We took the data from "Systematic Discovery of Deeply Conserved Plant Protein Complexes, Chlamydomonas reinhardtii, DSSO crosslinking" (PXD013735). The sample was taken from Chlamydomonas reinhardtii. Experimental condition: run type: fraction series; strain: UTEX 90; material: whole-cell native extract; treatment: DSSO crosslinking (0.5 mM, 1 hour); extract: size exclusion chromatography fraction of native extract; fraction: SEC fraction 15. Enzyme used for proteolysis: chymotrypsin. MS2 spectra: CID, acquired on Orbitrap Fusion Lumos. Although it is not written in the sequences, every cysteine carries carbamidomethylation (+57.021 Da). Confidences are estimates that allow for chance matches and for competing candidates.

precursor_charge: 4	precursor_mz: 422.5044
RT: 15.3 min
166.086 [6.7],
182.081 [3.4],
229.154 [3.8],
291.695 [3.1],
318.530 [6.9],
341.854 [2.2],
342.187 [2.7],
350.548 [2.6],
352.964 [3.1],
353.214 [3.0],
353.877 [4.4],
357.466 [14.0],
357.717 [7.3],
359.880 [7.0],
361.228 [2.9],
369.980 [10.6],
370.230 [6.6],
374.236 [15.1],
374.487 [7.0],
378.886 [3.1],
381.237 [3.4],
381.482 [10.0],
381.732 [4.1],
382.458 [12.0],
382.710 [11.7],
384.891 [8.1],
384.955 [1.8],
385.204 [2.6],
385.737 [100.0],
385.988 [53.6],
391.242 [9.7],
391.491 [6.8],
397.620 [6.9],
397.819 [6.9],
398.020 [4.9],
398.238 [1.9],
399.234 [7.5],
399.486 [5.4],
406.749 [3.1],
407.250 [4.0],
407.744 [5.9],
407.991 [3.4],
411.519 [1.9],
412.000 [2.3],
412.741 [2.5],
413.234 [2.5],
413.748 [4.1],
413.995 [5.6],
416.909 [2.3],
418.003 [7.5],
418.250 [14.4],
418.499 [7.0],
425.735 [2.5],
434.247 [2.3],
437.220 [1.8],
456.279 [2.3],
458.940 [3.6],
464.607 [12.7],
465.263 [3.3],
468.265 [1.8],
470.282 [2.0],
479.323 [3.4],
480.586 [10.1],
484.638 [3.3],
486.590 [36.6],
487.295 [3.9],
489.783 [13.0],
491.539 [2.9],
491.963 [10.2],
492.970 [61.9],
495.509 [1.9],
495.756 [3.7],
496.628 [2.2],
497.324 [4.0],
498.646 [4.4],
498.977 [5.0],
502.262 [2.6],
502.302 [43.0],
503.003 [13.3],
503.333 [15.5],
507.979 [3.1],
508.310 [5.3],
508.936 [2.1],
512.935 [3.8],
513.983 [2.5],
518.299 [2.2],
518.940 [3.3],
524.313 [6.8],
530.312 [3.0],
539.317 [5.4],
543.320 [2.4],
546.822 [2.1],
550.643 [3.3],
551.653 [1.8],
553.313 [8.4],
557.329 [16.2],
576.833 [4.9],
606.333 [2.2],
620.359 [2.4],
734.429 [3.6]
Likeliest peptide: GRVIRSQRKGRGGIF
Reliability: likely, 80%
Observed mass: 1685.988 Da
Ion assignments:
418.250	p-NH3(4+)
491.963	y13(3+)
553.313	y10(2+)
418.003	p-H2O(4+)
418.499	p-NH3(4+) 13C
318.530	b8(3+)
166.086	y1
508.310	b14(3+) 13C
734.429	y7
458.940	y12(3+)
291.695	b5(2+)
507.979	b14(3+)
361.228	b9(3+)
606.333	y6
470.282	b13(3+)